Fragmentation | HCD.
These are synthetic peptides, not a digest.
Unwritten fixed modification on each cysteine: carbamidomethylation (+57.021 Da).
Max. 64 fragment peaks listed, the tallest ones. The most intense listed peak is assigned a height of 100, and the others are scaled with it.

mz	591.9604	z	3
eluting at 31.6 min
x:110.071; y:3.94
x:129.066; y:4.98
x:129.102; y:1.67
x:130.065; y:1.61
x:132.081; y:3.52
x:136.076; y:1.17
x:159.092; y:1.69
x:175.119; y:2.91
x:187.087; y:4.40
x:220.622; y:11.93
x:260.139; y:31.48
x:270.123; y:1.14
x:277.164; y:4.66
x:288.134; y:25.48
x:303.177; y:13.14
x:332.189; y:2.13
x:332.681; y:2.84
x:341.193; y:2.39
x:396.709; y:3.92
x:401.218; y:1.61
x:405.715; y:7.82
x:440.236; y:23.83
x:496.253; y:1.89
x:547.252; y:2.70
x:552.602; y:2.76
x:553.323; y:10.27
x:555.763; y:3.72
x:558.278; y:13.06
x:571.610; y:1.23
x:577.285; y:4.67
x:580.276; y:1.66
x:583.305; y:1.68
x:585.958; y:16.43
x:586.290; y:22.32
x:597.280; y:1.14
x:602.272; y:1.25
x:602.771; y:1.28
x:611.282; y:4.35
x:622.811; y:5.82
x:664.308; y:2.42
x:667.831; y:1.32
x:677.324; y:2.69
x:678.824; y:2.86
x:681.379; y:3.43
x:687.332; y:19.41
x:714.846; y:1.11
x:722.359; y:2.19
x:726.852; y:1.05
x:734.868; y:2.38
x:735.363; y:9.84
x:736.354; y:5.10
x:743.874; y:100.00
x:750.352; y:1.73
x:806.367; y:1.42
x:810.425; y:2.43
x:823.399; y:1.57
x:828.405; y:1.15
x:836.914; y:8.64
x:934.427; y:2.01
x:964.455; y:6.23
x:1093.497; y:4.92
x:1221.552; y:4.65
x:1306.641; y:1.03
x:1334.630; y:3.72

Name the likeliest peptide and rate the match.
TWLERYDEQLHGAR (very strong)

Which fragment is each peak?
ion	m/z
y12 2+	743.874
a2	260.139
b2	288.134
y4	440.236
p-NH3 3+	586.290
y11 2+	687.332
p-H2O 3+	585.958
y3	303.177
y13 3+	558.278
y4 2+	220.622
y5	553.323
y12-NH3 2+	735.363
y13 2+	836.914
y7 2+	405.715
b7	964.455
y10 2+	622.811
b11 2+	736.354
internal GA	129.066
b8	1093.497
y5 2+	277.164
b9	1221.552
b9 2+	611.282
imm. H	110.071
y7-H2O 2+	396.709
b10	1334.630
y6	681.379
y1	175.119
y11-NH3 2+	678.824
y6-NH3 2+	332.681
b8 2+	547.252
y7	810.425
y6 2+	341.193
y12-H2O 2+	734.868
y12 3+	496.253
imm. W	159.092
b3	401.218
b9-NH3 2+	602.771
b9-H2O 2+	602.272
imm. Y	136.076
y13-NH3 2+	828.405
b2-H2O	270.123
a10	1306.641